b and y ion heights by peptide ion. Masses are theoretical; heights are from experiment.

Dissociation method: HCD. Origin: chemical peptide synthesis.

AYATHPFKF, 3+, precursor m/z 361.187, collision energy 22
166.086;86 "y1"
235.108;17 "b2"
269.655;4 "y4++"
294.181;23 "y2"
338.184;30 "y5++"
388.708;9 "y6++"
424.227;100 "y7++"
441.250;6 "y3"
505.758;51 "y8++"
538.302;42 "y4"
776.409;7 "y6"

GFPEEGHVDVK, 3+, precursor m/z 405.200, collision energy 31
147.113;86 "y1"
205.097;24 "b2"
246.181;100 "y2"
361.208;17 "y3"
456.725;5 "y8++"
460.277;16 "y4"
505.251;34 "y9++"
597.336;7 "y5"
654.357;15 "y6"
783.400;31 "y7"
912.442;25 "y8"

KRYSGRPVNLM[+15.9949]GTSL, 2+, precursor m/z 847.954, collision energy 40
132.102;28 "y1"
219.134;100 "y2"
285.203;93 "b2"
320.182;12 "y3"
448.267;13 "b3"
472.775;20 "b8++"
529.796;57 "b9++"
535.299;16 "b4"
586.338;22 "b10++"
592.320;19 "b5"
748.421;38 "b6"
944.542;18 "b8"

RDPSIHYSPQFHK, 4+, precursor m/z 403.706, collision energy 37
147.113;12 "y1"
216.124;1 "y3++"
272.135;85 "b2"
284.172;34 "y2"
328.679;3 "y5++"
353.685;94 "b6++"
369.188;8 "b3"
372.195;1 "y6++"
431.240;15 "y3"
435.217;22 "b7++"
456.220;40 "b4"
478.733;32 "b8++"
522.257;2 "y8++"
527.259;3 "b9++"
559.299;3 "y4"
569.304;100 "b5"
622.315;2 "y10++"
656.352;7 "y5"
706.363;24 "b6"
733.352;1 "b12++"
743.383;3 "y6"
869.426;2 "b7"
906.447;2 "y7"
956.458;1 "b8"
1043.506;1 "y8"

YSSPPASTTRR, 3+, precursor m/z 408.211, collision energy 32
175.119;40 "y1"
251.103;9 "b2"
310.677;2 "y5++"
346.196;6 "y6++"
394.722;100 "y7++"
443.249;99 "y8++"
486.765;54 "y9++"
530.281;63 "y10++"
620.347;4 "y5"
691.385;5 "y6"
788.437;20 "y7"
885.490;2 "y8"

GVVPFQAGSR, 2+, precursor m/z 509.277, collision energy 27
157.097;16 "b2"
175.119;1 "y1"
256.166;12 "b3"
259.638;1 "y5++"
262.151;1 "y2"
319.172;2 "y3"
333.172;1 "y6++"
353.218;1 "b4"
381.698;100 "y7++"
390.210;5 "y4"
431.233;22 "y8++"
518.268;11 "y5"
628.345;1 "b6"
665.337;8 "y6"
699.382;1 "b7"
762.389;89 "y7"
861.458;4 "y8"

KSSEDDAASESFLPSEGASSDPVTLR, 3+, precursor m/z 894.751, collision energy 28
175.119;19 "y1"
288.203;6 "y2"
554.225;11 "b11++"
585.372;77 "y5"
658.328;100 "y13++"
700.399;24 "y6"
714.870;18 "y14++"
787.431;23 "y7"
804.337;16 "b8"
874.463;68 "y8"
945.500;22 "y9"
1002.521;47 "y10"
1107.444;12 "b11"
1131.564;12 "y11"
1218.596;26 "y12"
1254.512;36 "b12"
1315.649;86 "y13"
1367.596;47 "b13"

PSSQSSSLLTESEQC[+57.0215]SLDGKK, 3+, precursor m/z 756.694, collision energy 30
147.113;54 "y1"
185.092;100 "b2"
332.229;60 "y3"
400.183;44 "b4"
447.256;32 "y4"
487.215;21 "b5"
574.247;21 "b6"
576.272;33 "y10++"
647.372;21 "y6"
661.279;39 "b7"
691.317;28 "y12++"
747.859;42 "y13++"
774.363;62 "b8"
807.403;65 "y7"
887.447;52 "b9"
935.461;86 "y8"
988.495;24 "b10"
1042.494;31 "y19++"
1064.504;37 "y9"
1151.536;84 "y10"
1280.579;30 "y11"
1381.626;56 "y12"
1494.710;22 "y13"

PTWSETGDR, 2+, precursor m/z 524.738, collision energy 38
175.119;46 "y1"
199.108;42 "b2"
289.132;1 "y5++"
290.146;2 "y2"
347.167;9 "y3"
448.215;34 "y4"
472.219;1 "b4"
476.212;1 "y8++"
577.258;24 "y5"
664.290;89 "y6"
850.369;100 "y7"
951.417;68 "y8"

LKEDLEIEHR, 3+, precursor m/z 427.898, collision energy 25
156.593;8 "y2++"
175.119;16 "y1"
221.114;5 "y3++"
242.186;15 "b2"
243.632;2 "b4++"
277.656;31 "y4++"
300.174;2 "b5++"
312.178;50 "y2"
342.177;7 "y5++"
364.695;10 "b6++"
371.229;5 "b3"
398.719;23 "y6++"
421.237;1 "b7++"
441.220;91 "y3"
456.233;13 "y7++"
486.256;20 "b4"
520.754;91 "y8++"
554.305;76 "y4"
584.801;100 "y9++"
599.340;18 "b5"
683.347;28 "y5"
728.383;44 "b6"
796.431;10 "y6"
841.467;5 "b7"
911.458;7 "y7"
970.509;2 "b8"
1040.501;4 "y8"

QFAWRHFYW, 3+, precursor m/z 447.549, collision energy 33
205.097;100 "y1"
276.134;4 "b2"
347.171;2 "b3"
368.160;21 "y2"
404.698;60 "y5++"
413.709;8 "b6++"
487.243;6 "b7++"
497.738;3 "y6++"
533.251;8 "b4"
533.256;8 "y7++"
568.775;5 "b8++"
689.352;7 "b5"
808.389;32 "y5"
826.411;18 "b6"
994.468;4 "y6"
1065.505;3 "y7"